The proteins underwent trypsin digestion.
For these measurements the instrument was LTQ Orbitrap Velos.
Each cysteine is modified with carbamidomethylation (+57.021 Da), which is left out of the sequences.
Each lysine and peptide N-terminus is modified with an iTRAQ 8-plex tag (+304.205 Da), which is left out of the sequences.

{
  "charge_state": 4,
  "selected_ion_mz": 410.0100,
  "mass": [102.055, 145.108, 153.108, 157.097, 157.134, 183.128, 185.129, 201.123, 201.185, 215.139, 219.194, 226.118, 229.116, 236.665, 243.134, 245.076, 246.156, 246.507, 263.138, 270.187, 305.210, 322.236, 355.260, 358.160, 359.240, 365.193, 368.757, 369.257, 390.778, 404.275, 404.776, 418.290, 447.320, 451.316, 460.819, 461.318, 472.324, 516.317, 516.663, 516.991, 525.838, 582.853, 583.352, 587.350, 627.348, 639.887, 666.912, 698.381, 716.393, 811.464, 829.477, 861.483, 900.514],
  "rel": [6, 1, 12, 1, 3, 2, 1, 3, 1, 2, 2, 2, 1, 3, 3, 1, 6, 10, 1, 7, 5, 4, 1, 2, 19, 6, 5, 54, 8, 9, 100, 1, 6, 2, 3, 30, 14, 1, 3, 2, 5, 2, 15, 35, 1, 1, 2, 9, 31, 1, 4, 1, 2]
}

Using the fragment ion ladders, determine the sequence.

The precursor ion (m/z 410.0100, charge 4+) has a neutral mass of 1636.011 Da.

Series: y; read from: C-terminus; start: water plus a proton (19.018):
y2 246.156: +227.138 = a gap that fits A + R, or L/I + N, or Q + V (order open)
y3 359.240: +113.084 = L/I
y4 472.324: +113.084 = L/I
y5 587.350: +115.026 = D
y6 716.393: +129.043 = E
y7 829.477: +113.084 = L/I
y8 900.514: +71.037 = A
Between the last y ion and the whole peptide (MH+): 736.50 = K(+304.21) with the terminal +304.21

Sequence with mass gaps: KALEDLL[227.138 Da]. Each L may be isoleucine.

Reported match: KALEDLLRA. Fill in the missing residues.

- RA: calculated 227.138, observed 227.138
Its calculated mass is 1636.013 Da, and the precursor gives 1636.011.

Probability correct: 99%
Marked peaks:
102.06	E immonium
157.13	internal-AL-CO
185.13	internal-AL
201.12	internal-DL-CO
215.14	internal-LE-CO
229.12	internal-DL
236.67	y4++
243.13	internal-LE
245.08	internal-ED
246.16	y2
305.21	intact tag
358.16	internal-LED
359.24	y3
369.26	b1++
404.78	b2++
461.32	b3++
472.32	y4
516.66	b8+++
525.84	b4++
583.35	b5++
587.35	y5
698.38	y6-H2O
716.39	y6
811.46	y7-H2O
829.48	y7
900.51	y8